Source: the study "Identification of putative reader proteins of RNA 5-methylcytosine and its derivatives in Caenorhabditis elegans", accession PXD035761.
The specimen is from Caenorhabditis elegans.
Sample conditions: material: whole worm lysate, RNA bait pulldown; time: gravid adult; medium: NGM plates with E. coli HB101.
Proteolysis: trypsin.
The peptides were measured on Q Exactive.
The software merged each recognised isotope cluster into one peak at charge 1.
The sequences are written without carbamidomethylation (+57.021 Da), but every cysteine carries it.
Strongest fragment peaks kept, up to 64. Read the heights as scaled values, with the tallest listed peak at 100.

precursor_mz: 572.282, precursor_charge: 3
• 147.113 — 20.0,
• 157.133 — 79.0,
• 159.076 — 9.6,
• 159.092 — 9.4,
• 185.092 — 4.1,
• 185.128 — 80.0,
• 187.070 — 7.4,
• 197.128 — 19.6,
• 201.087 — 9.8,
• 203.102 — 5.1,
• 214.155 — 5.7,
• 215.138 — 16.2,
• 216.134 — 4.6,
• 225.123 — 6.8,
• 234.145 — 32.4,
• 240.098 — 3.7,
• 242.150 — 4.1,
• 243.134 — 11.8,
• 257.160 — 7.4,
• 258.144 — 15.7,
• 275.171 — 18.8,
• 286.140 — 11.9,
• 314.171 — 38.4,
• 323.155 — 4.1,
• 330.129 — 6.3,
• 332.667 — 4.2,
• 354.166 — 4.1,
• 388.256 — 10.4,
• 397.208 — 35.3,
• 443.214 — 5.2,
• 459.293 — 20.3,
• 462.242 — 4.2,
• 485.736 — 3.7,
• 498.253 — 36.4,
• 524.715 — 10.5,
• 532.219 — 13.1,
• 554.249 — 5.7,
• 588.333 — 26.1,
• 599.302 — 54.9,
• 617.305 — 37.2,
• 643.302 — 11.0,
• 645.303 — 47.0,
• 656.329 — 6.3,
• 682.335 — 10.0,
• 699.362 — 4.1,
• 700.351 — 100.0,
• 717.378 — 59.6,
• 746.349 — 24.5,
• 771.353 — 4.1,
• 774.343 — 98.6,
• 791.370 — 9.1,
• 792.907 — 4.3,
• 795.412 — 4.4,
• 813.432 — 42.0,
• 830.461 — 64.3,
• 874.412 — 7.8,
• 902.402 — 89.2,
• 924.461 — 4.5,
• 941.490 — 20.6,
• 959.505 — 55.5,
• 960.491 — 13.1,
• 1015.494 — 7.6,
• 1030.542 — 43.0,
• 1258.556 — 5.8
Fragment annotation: {"147.113": "y1", "185.092": "int(TT-18)", "197.128": "int(LT-18)", "203.102": "int(TT)", "214.155": "int(QL-28)", "215.138": "int(LT)", "216.134": "y2-18", "225.123": "int(EL-18)", "234.145": "y2", "242.150": "int(QL)", "243.134": "int(EL)", "323.155": "b5^2", "397.208": "y3", "462.242": "y8-18^2", "498.253": "y4", "532.219": "b4", "599.302": "y5", "617.305": "a5", "645.303": "b5", "682.335": "y6-18", "700.351": "y6", "746.349": "a6", "774.343": "b6", "813.432": "y7", "874.412": "a7", "902.402": "b7", "924.461": "y8-17", "941.490": "y8", "1015.494": "b8"}
Proposed peptide: MDRELEQLTTTYSK
Match confidence: firm
PTMs: none
Formula: C72H119N19O27S
Share of listed intensity explained: 53%
Backbone bonds with an ion: 10 of 13
Source protein: Serine/threonine-protein kinase SULU (kin-18, P46549)
Location: 570-583
Protein's organism: Caenorhabditis elegans
Precursor neutral mass: 1713.824 Da